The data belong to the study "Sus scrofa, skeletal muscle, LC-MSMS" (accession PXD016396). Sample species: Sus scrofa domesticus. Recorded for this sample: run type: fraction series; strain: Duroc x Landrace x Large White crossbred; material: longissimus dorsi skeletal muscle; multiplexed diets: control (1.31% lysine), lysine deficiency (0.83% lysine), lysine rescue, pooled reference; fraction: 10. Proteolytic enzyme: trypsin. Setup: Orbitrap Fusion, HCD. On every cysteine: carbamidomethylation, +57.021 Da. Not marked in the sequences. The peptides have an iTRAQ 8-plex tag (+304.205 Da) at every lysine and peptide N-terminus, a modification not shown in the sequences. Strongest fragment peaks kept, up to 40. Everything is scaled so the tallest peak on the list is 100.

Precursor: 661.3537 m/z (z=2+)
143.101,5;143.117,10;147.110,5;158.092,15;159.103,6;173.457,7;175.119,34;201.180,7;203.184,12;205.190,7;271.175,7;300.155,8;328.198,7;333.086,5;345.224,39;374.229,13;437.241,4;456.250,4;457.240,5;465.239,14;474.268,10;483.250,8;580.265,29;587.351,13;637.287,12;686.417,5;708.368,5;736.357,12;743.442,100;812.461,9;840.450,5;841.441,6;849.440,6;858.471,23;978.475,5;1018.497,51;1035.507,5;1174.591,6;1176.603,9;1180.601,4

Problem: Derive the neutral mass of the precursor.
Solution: The expression (m/z − 1.00728) × 2 evaluates to 1320.693 Da.

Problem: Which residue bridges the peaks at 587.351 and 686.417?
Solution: The gap comes to 99.066. The residue that fits is valine (V), residue mass 99.068.

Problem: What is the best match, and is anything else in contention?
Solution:
1) CNGVLEGIR (90%)

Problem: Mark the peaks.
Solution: 175.119: y1, 345.224: y3, 474.268: y4, 587.351: y5, 686.417: y6, 743.442: y7, 465.239: b1, 158.092: y1-NH3, 271.175: y2-NH3, 328.198: y3-NH3, 457.240: y4-NH3, 840.450: y8-NH3, 300.155: internal LEG

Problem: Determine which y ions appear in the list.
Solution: y1, y3, y4, y5, y6 and y7.